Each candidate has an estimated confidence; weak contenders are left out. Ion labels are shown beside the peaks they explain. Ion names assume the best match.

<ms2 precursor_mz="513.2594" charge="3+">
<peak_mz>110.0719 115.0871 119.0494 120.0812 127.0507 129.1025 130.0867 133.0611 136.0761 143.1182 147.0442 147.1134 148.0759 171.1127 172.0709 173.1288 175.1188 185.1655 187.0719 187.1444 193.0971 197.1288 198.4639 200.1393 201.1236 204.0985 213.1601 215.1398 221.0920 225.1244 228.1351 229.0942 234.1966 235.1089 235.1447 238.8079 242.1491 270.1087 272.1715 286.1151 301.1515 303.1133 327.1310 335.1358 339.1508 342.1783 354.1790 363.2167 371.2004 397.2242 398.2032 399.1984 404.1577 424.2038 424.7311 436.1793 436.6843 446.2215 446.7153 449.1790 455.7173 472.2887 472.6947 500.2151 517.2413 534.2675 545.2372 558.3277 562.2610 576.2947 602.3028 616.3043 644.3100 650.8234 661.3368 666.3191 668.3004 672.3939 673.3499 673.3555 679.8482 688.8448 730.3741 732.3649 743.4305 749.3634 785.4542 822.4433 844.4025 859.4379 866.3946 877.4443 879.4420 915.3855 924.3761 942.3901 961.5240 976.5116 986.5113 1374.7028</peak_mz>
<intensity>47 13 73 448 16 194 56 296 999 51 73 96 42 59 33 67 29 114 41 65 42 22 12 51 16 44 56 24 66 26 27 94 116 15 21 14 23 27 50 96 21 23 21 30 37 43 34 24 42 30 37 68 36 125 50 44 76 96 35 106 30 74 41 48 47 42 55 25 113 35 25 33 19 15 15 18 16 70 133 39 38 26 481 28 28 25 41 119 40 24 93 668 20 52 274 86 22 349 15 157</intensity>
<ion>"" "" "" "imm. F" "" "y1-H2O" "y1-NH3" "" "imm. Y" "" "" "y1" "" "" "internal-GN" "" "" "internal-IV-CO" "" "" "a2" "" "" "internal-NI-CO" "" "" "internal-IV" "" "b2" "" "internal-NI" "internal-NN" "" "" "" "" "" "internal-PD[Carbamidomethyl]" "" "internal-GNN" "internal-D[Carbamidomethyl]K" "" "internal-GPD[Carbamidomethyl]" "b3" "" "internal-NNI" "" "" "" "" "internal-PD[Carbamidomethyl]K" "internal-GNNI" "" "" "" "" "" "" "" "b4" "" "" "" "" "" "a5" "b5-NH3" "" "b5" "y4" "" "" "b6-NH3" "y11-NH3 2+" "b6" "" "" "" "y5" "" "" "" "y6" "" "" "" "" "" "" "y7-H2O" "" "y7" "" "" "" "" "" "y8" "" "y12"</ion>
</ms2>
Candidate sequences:
- YGNNIVFGPD[Carbamidomethyl]KEK (confidence 0.35)
- YGNNIVFGPDKE[Carbamidomethyl]K (confidence 0.25)
- YGNNIVFGPDK[Carbamidomethyl]EK (confidence 0.15)
- something unlisted (confidence 0.25)
Positional isomers that this scan does not fully resolve.
Precursor neutral mass: 1536.756 Da

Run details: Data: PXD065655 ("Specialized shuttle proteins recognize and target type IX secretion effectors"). The biological source of the sample is Flavobacterium johnsoniae. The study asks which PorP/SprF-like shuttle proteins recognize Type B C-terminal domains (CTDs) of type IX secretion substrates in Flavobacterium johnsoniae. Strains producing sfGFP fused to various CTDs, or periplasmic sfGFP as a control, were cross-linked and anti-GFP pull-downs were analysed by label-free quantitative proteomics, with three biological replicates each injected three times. Recorded for this sample: strain: CJ1827 (streptomycin-resistant derivative of ATCC 17061); material: cell lysate; medium: Casitone Yeast Extract (CYE); extract: anti-GFP co-immunoprecipitation after DSSO cross-linking. Proteolysis was carried out with trypsin. What were the spectra measured on? Q Exactive Plus. Fragment m/z values are singly charged equivalents where a charge could be assigned, and as recorded otherwise.